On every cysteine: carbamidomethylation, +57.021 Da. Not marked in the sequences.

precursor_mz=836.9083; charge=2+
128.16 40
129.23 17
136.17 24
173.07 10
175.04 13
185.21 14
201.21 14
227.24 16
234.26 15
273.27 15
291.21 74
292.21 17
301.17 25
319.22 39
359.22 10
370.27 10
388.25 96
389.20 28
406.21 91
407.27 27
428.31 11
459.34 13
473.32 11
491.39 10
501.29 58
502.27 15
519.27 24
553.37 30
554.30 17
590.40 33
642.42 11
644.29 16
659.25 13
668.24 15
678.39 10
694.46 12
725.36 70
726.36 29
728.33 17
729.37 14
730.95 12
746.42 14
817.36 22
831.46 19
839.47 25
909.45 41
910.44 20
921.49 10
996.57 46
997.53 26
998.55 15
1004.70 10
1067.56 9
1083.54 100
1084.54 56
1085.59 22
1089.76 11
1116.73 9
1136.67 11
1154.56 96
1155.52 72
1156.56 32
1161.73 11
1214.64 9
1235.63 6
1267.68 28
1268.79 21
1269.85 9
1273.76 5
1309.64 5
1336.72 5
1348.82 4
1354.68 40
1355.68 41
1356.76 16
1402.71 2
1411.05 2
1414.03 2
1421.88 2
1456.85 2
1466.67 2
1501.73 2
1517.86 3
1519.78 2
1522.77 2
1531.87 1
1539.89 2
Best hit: (+42.01)-LYSIASSAIGDFGDSK (likely, 75%); alternatively another sequence or form (long shot, 25%)
Matched peaks:
a1	128.16
immonium Y	136.17
y2	234.26
a2	291.21
b2-H2O	301.17
b2	319.22
b3-H2O	388.25
y4 or b3	406.21
a4	491.39
b4-H2O	501.29
b4-H2O M+1	502.27
b4	519.27
y5	553.37
b5	590.40
y6	668.24
y7	725.36
y7 M+1	726.36
b7-H2O	746.42
b8-H2O	817.36
y9	909.45
y9 M+1	910.44
y10	996.57
y10 M+1	997.53
y11	1083.54
y11 M+1	1084.54
y12	1154.56
y12 M+1	1155.52
y13 or b12	1267.68
y14-H2O	1336.72
y14	1354.68
y14 M+1	1355.68
y15	1517.86

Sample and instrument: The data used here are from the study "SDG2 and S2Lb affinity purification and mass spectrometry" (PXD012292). Species of origin: Arabidopsis thaliana. Sample details: material: seedlings; time: 10 days old. The protease used was trypsin. MS used: Orbitrap Fusion. Fragment tolerance: 0.5 m/z.